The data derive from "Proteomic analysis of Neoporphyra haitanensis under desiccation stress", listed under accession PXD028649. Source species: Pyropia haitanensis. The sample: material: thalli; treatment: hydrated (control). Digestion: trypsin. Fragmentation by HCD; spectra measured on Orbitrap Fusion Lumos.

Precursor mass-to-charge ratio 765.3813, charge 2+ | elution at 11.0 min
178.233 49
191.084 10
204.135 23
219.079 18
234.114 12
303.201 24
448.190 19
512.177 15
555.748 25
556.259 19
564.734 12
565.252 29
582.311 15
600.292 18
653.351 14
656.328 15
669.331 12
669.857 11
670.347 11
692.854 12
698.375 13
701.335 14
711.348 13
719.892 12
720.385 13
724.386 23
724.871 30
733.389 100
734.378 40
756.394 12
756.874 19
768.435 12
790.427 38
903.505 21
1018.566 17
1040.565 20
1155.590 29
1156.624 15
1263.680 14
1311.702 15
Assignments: no assignments
Likeliest peptide: unidentified
Measured neutral mass: 1528.748 Da